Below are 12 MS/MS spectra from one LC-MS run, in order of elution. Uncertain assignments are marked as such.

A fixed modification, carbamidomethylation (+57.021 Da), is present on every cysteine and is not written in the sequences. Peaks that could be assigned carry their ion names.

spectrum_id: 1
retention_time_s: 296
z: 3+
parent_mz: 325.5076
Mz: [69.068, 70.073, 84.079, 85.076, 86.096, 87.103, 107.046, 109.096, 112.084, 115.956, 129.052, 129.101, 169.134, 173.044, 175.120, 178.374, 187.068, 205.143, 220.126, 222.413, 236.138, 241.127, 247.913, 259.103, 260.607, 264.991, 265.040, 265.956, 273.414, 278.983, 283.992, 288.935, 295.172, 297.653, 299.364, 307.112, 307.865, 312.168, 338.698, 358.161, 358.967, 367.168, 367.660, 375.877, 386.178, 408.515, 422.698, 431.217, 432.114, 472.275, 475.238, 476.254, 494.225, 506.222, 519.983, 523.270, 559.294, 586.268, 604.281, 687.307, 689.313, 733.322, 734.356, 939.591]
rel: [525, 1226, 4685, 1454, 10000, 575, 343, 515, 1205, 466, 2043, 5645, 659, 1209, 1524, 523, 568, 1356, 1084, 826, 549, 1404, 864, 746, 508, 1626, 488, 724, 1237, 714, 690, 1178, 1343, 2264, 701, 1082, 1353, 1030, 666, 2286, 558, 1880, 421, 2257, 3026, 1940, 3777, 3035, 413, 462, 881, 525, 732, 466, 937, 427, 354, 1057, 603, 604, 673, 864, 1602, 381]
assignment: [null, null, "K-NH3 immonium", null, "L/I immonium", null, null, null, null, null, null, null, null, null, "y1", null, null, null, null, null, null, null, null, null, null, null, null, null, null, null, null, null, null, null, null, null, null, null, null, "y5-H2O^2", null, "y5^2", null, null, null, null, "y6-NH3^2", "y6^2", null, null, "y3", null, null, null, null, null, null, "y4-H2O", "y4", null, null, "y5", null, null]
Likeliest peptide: IKEEYHR
ID confidence: 80%

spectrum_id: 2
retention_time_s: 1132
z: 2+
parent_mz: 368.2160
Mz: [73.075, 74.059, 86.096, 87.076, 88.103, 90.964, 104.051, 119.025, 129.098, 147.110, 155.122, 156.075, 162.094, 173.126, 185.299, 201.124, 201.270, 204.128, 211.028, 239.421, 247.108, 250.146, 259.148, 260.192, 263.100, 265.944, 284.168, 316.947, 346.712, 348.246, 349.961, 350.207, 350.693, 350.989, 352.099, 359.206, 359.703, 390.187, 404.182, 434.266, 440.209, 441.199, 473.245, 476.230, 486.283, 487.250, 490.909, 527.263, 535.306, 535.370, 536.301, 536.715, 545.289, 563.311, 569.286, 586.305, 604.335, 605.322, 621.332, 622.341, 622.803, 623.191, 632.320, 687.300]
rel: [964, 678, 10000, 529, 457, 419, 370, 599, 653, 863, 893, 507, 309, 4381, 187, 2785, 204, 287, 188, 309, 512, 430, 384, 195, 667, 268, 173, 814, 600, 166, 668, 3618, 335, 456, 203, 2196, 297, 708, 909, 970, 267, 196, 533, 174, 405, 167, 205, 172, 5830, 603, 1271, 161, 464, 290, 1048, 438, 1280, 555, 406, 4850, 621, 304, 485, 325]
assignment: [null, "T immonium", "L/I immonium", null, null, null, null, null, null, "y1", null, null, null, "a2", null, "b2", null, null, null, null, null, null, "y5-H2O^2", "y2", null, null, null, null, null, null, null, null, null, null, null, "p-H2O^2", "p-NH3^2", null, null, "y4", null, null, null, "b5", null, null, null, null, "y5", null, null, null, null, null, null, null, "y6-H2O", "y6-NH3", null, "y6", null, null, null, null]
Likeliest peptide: LSTSSLK
ID confidence: 40%

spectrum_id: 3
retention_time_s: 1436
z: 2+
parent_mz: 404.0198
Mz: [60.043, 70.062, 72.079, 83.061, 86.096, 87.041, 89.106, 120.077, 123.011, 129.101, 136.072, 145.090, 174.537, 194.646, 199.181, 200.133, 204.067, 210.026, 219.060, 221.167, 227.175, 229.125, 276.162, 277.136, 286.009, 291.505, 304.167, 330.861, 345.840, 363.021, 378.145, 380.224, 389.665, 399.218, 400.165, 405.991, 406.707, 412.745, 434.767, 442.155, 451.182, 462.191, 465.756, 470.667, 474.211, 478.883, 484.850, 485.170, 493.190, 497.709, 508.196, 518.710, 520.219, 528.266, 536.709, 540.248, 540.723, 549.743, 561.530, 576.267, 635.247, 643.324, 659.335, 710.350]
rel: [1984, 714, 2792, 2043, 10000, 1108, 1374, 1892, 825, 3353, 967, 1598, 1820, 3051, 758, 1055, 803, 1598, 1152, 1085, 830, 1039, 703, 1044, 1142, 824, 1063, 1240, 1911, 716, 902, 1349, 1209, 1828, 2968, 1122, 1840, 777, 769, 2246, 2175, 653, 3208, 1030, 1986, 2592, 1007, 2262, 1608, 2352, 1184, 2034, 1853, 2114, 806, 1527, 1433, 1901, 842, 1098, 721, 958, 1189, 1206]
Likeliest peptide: unassigned

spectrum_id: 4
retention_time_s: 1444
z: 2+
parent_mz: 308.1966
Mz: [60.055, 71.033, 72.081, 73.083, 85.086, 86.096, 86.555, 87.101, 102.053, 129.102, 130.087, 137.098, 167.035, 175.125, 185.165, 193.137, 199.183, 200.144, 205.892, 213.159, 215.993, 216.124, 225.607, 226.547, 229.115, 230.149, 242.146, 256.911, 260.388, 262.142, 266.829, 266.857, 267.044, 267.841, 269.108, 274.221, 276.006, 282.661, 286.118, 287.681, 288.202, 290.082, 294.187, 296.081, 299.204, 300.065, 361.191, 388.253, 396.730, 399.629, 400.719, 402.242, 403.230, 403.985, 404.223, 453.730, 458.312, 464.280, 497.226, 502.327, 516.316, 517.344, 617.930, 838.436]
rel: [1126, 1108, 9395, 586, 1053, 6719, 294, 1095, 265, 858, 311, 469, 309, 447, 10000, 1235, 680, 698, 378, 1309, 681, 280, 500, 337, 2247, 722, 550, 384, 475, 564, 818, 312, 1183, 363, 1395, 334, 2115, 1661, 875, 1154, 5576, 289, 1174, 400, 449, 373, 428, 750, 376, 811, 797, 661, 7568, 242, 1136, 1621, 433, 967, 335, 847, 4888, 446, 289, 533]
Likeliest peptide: none found

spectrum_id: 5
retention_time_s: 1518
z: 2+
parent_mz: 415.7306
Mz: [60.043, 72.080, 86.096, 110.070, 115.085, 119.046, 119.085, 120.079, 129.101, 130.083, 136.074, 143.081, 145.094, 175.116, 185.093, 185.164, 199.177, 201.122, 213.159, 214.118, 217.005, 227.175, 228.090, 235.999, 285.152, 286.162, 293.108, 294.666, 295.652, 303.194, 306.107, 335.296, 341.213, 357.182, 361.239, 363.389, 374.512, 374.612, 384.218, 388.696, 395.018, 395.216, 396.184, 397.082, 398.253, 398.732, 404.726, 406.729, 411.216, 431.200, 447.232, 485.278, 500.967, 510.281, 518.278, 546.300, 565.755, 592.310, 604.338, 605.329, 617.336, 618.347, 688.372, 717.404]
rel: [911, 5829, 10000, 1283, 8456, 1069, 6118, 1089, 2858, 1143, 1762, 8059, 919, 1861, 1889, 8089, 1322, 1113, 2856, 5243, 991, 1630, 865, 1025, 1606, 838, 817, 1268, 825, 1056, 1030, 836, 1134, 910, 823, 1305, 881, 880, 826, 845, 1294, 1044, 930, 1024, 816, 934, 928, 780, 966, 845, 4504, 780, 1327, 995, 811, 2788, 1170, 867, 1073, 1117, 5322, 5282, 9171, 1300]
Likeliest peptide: no confident match

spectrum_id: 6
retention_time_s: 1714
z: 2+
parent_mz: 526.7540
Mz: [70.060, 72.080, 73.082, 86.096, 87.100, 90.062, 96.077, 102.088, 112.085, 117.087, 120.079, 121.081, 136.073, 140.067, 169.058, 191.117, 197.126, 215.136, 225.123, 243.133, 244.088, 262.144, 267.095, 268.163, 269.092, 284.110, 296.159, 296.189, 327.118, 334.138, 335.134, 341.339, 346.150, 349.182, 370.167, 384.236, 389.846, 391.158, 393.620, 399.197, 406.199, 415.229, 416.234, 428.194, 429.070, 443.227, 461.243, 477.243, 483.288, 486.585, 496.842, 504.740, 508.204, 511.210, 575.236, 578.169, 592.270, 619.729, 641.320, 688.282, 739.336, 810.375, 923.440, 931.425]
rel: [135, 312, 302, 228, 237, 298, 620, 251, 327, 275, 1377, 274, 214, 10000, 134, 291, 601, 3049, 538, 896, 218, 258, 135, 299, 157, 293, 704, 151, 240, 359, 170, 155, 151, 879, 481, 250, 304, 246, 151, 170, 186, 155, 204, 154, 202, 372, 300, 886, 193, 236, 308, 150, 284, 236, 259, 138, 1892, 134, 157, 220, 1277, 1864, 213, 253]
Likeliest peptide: unknown

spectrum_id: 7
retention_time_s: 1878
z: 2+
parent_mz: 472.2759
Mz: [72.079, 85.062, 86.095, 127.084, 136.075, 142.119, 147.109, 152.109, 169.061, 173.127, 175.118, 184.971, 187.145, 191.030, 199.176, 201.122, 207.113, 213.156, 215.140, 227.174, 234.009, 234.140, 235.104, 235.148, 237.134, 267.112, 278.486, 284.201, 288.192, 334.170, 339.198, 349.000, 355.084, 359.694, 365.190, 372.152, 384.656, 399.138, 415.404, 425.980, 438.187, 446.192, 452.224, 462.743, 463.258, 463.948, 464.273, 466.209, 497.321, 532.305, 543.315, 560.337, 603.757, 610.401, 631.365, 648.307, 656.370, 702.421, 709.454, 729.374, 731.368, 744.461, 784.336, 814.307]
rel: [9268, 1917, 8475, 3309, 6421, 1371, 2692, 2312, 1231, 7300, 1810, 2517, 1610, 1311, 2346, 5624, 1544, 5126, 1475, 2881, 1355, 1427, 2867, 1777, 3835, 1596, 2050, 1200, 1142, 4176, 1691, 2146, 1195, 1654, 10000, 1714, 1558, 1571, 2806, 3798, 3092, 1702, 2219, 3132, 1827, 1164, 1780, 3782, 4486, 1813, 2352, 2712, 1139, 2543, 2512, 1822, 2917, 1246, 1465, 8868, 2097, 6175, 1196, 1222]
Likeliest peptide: no reliable match

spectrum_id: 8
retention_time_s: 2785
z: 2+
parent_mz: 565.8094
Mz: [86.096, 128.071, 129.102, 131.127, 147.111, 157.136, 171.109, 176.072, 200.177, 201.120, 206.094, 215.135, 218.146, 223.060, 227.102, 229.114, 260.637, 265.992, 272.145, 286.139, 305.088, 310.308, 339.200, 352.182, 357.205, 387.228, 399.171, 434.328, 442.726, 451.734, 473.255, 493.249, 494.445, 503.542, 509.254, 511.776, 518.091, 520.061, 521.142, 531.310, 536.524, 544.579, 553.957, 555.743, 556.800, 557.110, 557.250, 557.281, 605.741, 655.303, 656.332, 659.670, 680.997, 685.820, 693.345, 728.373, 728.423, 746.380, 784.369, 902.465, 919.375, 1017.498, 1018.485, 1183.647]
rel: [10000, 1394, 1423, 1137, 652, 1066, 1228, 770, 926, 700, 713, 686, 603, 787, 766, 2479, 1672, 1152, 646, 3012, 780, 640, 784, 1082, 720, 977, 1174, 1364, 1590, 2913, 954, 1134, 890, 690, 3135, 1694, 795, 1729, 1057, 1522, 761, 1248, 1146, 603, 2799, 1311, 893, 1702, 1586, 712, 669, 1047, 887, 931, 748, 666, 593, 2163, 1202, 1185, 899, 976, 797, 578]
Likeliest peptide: no confident match

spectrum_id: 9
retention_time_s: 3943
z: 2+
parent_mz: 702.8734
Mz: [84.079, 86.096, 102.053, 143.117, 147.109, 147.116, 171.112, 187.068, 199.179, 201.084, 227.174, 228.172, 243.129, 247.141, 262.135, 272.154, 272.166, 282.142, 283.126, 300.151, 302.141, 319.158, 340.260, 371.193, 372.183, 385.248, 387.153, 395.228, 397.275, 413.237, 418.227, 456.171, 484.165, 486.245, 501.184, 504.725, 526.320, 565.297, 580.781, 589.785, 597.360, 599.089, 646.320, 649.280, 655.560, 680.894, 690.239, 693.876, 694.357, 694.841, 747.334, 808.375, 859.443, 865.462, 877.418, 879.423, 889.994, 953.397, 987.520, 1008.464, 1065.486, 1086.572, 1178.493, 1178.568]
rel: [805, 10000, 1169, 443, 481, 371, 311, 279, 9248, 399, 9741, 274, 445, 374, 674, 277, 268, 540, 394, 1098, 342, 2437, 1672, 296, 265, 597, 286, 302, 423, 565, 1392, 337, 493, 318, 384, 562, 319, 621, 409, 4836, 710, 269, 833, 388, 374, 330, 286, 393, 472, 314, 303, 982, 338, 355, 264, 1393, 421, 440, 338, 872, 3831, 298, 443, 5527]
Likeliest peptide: none found

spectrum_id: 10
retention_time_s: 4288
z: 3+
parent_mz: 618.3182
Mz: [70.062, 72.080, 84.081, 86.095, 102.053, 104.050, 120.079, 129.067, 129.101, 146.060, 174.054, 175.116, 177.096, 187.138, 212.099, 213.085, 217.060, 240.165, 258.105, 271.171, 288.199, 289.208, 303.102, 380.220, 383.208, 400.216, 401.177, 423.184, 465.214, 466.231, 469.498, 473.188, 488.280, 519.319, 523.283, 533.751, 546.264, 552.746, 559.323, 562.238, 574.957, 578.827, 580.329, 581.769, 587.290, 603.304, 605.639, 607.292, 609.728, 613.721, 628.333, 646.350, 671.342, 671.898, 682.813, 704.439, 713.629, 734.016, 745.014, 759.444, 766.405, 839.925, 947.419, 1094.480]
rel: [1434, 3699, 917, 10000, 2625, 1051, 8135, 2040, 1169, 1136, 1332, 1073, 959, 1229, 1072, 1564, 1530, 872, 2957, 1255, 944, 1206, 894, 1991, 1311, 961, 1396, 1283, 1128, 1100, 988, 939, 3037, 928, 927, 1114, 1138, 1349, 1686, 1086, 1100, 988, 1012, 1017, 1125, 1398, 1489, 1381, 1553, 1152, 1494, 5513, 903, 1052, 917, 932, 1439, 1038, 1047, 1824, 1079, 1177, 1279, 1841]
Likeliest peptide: none found

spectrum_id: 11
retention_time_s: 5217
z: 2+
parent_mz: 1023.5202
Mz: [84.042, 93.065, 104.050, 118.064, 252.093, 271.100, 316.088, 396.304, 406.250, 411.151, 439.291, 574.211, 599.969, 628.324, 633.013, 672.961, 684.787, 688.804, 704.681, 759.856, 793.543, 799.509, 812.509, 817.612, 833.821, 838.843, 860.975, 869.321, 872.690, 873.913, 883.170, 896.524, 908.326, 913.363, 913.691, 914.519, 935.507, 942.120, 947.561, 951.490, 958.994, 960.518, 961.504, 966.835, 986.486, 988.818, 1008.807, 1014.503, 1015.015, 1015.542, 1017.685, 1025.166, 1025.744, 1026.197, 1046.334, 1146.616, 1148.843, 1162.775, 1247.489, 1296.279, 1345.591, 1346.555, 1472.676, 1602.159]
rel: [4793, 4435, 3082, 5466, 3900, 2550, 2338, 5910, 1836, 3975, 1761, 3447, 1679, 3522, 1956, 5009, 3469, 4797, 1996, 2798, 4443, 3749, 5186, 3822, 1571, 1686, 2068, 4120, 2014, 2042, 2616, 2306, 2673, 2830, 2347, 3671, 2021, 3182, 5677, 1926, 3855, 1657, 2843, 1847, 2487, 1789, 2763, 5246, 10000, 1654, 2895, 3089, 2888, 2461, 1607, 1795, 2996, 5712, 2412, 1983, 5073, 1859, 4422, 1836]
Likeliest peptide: no confident match

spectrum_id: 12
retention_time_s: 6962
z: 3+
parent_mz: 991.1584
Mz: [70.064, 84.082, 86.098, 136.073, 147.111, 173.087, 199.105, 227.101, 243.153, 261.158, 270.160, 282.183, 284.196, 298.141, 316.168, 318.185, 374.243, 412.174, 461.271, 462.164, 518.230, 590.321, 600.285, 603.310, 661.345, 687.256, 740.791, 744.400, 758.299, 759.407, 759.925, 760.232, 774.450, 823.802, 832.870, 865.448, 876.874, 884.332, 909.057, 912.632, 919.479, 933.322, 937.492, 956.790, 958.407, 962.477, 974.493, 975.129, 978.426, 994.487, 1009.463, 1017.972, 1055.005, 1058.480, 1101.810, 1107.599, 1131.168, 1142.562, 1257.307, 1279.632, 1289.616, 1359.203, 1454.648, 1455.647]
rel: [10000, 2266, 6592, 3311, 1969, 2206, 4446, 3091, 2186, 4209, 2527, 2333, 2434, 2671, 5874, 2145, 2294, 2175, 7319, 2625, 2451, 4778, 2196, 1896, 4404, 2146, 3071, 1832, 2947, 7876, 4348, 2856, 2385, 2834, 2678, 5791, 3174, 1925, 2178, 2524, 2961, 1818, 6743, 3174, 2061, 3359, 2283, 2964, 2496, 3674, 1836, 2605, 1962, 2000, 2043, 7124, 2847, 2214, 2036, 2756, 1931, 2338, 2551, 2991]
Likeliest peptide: none found

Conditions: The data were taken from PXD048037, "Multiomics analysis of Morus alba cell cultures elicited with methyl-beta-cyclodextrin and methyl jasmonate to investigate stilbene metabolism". The analysed material came from Morus alba. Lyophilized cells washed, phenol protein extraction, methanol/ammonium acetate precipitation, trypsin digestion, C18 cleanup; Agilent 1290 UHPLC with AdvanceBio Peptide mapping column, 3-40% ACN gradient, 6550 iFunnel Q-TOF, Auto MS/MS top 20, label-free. The sample: material: suspension culture cells; extract: total protein, phenol extraction, tryptic digest. Proteins were digested with trypsin. Mass spectrometer: 6550 iFunnel Q-TOF LC/MS. Fragmentation method: CID.